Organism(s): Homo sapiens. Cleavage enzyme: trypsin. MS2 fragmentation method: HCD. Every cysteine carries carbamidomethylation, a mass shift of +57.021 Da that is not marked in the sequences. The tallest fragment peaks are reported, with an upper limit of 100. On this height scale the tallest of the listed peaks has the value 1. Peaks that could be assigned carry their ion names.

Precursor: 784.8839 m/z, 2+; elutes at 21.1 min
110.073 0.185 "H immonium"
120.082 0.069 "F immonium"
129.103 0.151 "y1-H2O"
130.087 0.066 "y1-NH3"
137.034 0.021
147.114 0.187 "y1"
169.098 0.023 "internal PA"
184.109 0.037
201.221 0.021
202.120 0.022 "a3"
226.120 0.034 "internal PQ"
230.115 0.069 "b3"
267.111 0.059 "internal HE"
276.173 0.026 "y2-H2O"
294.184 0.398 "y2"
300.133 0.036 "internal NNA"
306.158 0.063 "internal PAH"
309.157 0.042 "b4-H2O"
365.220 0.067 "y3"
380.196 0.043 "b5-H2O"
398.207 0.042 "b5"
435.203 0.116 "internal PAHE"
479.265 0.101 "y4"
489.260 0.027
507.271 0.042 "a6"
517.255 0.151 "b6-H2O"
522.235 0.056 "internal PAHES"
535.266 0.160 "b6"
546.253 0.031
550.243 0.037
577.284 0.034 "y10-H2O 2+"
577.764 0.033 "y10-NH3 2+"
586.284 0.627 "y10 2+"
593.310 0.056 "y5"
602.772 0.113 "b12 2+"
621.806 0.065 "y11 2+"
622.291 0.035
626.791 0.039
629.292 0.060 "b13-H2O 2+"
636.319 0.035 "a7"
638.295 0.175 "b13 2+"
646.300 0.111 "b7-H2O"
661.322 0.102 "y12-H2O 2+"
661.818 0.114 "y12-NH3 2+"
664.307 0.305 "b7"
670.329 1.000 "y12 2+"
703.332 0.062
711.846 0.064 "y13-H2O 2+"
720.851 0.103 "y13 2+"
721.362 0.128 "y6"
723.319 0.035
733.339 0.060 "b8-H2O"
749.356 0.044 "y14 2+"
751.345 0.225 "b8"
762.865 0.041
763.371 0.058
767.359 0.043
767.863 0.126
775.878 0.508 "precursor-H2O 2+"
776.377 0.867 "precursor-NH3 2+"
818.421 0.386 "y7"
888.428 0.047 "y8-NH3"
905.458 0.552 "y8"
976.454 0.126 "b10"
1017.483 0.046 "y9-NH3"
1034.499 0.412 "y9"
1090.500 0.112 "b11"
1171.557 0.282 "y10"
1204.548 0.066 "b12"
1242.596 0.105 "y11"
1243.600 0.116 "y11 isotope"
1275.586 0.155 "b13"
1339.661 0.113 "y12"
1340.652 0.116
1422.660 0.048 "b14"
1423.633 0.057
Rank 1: AGTPAHESPQNNAFK
Chance of being right: 0.99
PTMs: none
Molecular formula: C67H101N21O23
Calculated mass: 1567.7379 Da
Share of listed intensity explained: 92%
Backbone bonds with an ion: 14 of 14
Protein's organism: Homo sapiens
Residues whose order the peaks leave open: none